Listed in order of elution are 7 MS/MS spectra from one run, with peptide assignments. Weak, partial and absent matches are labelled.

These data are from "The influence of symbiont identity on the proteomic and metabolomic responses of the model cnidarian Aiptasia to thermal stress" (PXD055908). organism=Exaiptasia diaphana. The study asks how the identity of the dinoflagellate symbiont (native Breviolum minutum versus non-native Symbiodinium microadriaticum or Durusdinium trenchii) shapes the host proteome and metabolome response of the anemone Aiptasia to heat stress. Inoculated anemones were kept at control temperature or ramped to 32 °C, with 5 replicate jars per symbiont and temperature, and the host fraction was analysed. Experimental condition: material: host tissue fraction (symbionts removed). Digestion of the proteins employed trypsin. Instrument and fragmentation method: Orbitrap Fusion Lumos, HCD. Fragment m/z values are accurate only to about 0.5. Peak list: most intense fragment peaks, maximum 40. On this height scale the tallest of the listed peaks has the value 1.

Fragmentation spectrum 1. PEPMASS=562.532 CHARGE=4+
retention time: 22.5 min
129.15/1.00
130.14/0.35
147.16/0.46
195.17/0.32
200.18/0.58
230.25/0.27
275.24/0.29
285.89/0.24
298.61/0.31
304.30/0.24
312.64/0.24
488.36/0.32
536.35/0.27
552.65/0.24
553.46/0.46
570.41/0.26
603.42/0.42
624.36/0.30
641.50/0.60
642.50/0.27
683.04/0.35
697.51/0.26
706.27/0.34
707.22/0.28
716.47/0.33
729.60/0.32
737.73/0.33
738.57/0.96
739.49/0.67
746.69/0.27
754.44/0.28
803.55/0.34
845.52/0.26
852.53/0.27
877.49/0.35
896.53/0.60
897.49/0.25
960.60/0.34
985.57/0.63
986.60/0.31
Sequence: AKQNQALQEM[+15.9949]QDELDNVKK picked at isotope +1 [confident]
What each peak is: 129.15 (y1-H2O), 641.50 (b6), 200.18 (b2), 147.16 (y1), 603.42 (y5), 683.04 (y11^2), 803.55 (y13^2), 960.60 (y8), 716.47 (y6), 488.36 (y4), 624.36 (b6-NH3), 275.24 (y2), 754.44 (b7), 642.50 (b6 13C), 746.69 (y12^2), 570.41 (b5), 845.52 (y7), 285.89 (b5^2)

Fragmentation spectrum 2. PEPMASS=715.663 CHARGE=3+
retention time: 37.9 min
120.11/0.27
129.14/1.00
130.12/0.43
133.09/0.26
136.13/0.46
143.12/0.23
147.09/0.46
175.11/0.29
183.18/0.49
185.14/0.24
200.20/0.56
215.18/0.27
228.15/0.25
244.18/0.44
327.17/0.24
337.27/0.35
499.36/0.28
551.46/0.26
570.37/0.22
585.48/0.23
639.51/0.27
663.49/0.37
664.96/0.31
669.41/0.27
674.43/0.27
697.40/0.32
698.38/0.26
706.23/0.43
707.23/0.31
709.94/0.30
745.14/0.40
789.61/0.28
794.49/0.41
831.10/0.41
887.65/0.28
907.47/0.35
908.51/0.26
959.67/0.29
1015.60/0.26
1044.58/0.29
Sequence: QVGSLD[+57.0215]TTELHLEDENC[+57.0215]K [unlikely]; QVGSLDTTELH[+57.0215]LEDENC[+57.0215]K [unlikely]; [+57.0215]-QVGSLDTTELHLEDENC[+57.0215]K [unlikely]; QVGSLDTTE[+57.0215]LHLEDENC[+57.0215]K [unlikely]
The fragments leave the site open.
What each peak is for the first candidate: 129.14 (y1-H2O), 200.20 (a2), 147.09 (y1), 831.10 (y13^2), 794.49 (y6), 745.14 (y12^2), 907.47 (y7), 709.94 (prec-H2O^3), 1044.58 (y8), 959.67 (y16^2), 789.61 (b14-H2O^2), 887.65 (y14^2), 639.51 (b6-H2O), 908.51 (y7 13C), 551.46 (b10^2), 228.15 (b2), 143.12 (b3^2), 570.37 (y9-H2O^2)

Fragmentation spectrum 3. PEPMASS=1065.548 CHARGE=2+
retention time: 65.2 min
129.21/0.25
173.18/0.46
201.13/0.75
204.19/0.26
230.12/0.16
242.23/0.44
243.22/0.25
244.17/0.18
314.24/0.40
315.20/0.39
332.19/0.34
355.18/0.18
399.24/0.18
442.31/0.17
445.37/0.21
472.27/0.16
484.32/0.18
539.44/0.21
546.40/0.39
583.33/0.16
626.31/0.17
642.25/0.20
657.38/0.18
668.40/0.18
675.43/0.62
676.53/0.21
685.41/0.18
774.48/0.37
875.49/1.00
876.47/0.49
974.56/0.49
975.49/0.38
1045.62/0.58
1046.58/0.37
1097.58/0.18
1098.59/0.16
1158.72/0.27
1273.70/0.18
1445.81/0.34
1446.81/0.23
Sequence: unidentified

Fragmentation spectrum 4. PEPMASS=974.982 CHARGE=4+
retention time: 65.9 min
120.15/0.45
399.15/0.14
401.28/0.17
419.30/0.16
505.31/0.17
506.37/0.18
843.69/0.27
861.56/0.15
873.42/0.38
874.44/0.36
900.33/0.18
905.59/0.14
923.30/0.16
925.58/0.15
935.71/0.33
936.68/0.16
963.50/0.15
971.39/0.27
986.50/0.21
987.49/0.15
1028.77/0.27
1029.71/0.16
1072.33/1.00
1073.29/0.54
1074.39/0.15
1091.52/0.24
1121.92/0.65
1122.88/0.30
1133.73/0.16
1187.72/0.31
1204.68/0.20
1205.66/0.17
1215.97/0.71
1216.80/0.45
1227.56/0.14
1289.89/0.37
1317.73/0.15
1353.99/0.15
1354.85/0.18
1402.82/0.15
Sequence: AFTNAADGIDDVEFGMVSDAAIASEHKVEGDKVVLFK picked at isotope +1 [probable]
Protein: Protein disulfide-isomerase (A0A913X8F3)
Protein positions: 167-203
What each peak is: 1072.33 (y20^2), 1215.97 (y23^2), 1121.92 (y21^2), 120.15 (Imm-F), 935.71 (y17^2), 1028.77 (y19^2), 843.69 (y15^2), 971.39 (y18^2), 1091.52 (b11), 900.33 (y16^2), 506.37 (y4), 505.31 (b5), 1133.73 (y10), 1353.99 (y25^2), 861.56 (b9), 905.59 (y8)

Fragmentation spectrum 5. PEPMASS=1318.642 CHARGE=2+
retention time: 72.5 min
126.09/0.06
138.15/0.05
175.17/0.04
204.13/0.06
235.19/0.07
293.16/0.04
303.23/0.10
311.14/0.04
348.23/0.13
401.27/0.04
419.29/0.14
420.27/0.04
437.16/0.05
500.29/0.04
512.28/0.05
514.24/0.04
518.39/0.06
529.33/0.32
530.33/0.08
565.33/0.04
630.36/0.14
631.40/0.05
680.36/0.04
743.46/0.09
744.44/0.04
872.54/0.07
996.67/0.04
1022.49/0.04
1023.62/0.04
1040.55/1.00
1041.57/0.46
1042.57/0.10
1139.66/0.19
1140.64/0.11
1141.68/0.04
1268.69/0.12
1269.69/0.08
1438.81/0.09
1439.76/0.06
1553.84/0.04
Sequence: SFLAVC[+57.0215]FEQDGLEVPAELTPEQR picked at isotope +1 [confident]
Protein: Bcl-2 Bcl-2 homology region 1-3 domain-containing protein (A0A913YRA0)
Protein positions: 37-59
What each peak is: 1040.55 (y9), 1041.57 (y9 13C), 529.33 (y4), 1139.66 (y10), 630.36 (y5), 419.29 (b4), 348.23 (b3), 1268.69 (y11), 1140.64 (y10 13C), 303.23 (y2), 1438.81 (y13), 743.46 (y6), 1269.69 (y11 13C), 530.33 (y4 13C), 235.19 (b2), 872.54 (y7), 518.39 (b5), 1439.76 (y13 13C), 512.28 (y4-NH3), 631.40 (y5 13C), 1023.62 (y9-NH3), 175.17 (y1), 401.27 (b4-H2O), 420.27 (b4 13C), 500.29 (b5-H2O), 1022.49 (y9-H2O), 744.44 (y6 13C), 1553.84 (y14)

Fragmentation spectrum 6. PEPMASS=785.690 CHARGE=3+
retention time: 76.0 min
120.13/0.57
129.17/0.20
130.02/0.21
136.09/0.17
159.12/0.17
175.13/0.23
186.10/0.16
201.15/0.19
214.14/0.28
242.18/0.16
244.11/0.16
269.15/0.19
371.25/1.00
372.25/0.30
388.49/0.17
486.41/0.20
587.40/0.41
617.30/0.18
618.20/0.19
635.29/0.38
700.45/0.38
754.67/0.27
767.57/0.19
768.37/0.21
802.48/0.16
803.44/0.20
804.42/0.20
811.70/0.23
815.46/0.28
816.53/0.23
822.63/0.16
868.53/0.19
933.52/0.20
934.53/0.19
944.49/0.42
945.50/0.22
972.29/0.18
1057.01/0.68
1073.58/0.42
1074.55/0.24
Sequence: [+57.0215]-ASAFNSWFENAEEDLTDPVR [possible]
What each peak is: 371.25 (y3), 120.13 (Imm-F), 944.49 (y8), 1073.58 (y9), 587.40 (y5), 635.29 (b6), 700.45 (y6), 372.25 (y3 13C), 815.46 (y7), 1074.55 (y9 13C), 175.13 (y1), 945.50 (y8 13C), 804.42 (b7-NH3), 129.17 (b1), 486.41 (y4), 803.44 (b7-H2O), 269.15 (b3-H2O), 618.20 (b6-NH3), 617.30 (b6-H2O), 159.12 (Imm-W), 186.10 (y3^2)

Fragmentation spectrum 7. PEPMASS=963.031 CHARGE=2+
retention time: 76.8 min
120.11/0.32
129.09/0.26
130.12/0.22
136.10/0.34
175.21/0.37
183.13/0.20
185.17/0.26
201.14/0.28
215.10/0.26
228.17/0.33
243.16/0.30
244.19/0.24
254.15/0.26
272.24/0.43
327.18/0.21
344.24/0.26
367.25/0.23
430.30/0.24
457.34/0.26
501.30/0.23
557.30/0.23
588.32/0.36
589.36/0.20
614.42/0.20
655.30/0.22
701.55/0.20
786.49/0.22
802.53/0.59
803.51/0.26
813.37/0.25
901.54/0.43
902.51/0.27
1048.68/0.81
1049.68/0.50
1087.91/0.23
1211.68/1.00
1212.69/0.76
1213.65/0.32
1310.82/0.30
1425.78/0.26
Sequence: ALSLNDVYFVTITQAIR picked at isotope +1 [confident]
Protein: NodB homology domain-containing protein (A0A913WZ03)
Protein positions: 304-320
What each peak is: 1211.68 (y10), 1048.68 (y9), 1212.69 (y10 13C), 802.53 (y7), 1049.68 (y9 13C), 272.24 (b3), 901.54 (y8), 175.21 (y1), 588.32 (y5), 136.10 (Imm-Y), 120.11 (Imm-F), 1310.82 (y11), 902.51 (y8 13C), 254.15 (b3-H2O), 803.51 (y7 13C), 1425.78 (y12), 185.17 (b2), 367.25 (b4-H2O), 701.55 (y6), 614.42 (b6)